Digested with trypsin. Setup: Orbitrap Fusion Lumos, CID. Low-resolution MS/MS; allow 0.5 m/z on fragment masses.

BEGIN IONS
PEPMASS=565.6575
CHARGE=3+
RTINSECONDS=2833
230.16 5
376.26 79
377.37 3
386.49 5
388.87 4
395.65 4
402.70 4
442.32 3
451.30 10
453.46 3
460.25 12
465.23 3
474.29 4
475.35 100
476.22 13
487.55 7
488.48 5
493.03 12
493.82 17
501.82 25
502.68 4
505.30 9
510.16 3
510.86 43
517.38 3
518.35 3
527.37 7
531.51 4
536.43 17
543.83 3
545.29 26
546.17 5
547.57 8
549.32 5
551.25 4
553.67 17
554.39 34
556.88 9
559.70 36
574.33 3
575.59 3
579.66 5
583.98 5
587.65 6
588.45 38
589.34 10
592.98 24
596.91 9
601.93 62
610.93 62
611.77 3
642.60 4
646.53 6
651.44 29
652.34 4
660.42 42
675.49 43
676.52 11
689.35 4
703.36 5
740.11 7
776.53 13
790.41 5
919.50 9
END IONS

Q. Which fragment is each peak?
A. y1+ +K[TMT6plex] (376.26); y2+ +V (475.35); y3+ +L (588.45); y4+ +S (675.49); y5+ +T (776.53); y5++ (388.87); y6++ +E (453.46); y8++ +DK[TMT6plex] (689.35); y9++ +T (740.11); y9+++ (493.82); b5+ (790.41); b6+ +E (919.50); b7++ +T (510.86); b8++ +S (554.39); b9++ +L (610.93); b10++ +V (660.42); b6-H2O++ (451.30); b7-H2O++ (501.82); b8-H2O++ (545.29); b9-H2O++ (601.93); b10-H2O++ (651.44); b6++ or y8+++ (460.25); precursor-H2O+++ (559.70); y1+ isotope (377.37); y2+ isotope (476.22); y3+ isotope (589.34); y4+ isotope (676.52)

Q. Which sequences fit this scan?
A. SETDK[TMT6plex]ETSLVK[TMT6plex] (confidence 99%)

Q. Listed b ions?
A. b5, b6, b7, b8, b9 and b10.

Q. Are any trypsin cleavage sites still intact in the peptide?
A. 1 skipped, after K5.

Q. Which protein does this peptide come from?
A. Centrosomal protein of 170 kDa (CEP170, Q5SW79), residues 732 to 742.

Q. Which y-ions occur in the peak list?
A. y1, y2, y3, y4, y5, y6, y8 and y9.